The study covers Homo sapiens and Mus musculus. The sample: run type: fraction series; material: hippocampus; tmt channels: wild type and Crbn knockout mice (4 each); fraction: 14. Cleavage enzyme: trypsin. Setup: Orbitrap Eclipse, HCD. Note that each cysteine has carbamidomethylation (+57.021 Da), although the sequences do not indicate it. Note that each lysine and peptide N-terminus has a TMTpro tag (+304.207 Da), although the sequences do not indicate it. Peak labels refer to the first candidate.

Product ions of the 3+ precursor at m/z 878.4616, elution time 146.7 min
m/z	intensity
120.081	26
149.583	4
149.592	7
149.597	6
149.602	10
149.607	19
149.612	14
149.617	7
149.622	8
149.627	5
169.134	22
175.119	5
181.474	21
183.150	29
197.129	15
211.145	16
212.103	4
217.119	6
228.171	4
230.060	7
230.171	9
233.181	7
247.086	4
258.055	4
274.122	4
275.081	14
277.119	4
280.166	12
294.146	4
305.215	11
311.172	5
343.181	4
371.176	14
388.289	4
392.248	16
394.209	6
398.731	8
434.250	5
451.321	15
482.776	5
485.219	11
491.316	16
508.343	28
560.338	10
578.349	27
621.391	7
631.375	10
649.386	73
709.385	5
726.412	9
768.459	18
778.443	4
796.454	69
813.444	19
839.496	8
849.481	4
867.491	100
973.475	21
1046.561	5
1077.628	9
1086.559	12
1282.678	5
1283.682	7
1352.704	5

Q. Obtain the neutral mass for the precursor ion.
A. 2632.363 Da. Working: subtract the proton mass 1.00728 from the m/z, then multiply by 3.

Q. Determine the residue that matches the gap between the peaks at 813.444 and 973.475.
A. They sit 160.031 apart, and that matches cysteine (C) with carbamidomethylation (residue mass 160.031).

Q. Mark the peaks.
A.
| m/z | ion |
|---|---|
| 451.321 | y1 +K |
| 508.343 | y2 +G |
| 726.412 | y3 +W[+31.9898] |
| 813.444 | y4 +S |
| 973.475 | y5 +C |
| 1086.559 | y6 +L |
| 1282.678 | y8 +PV |
| 392.248 | b1 +S |
| 491.316 | b2 +V |
| 578.349 | b3 +S |
| 649.386 | b4 +A |
| 796.454 | b5 +F |
| 867.491 | b6 +A |
| 1077.628 | b8 +PI |
| 709.385 | y3-NH3 |
| 560.338 | b3-H2O |
| 631.375 | b4-H2O |
| 778.443 | b5-H2O |
| 849.481 | b6-H2O |
| 621.391 | a4 |
| 768.459 | a5 |
| 839.496 | a6 |
| 169.134 | PV-CO internal |
| 183.150 | PI-CO internal |
| 197.129 | PV internal |
| 211.145 | PI internal |
| 212.103 | NP internal |
| 247.086 | CN-CO internal |
| 274.122 | IC internal |
| 275.081 | CN internal |
| 311.172 | NPV internal |
| 371.176 | PIC internal |
| 485.219 | PICN internal |
| 120.081 | F immonium |
| 305.215 | tag ion |
| 1283.682 | y8 M+1 |

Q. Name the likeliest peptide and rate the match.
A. SVSAFAPICNPVLCSW[+31.9898]GK
Confidence: strong
Alternatives: none found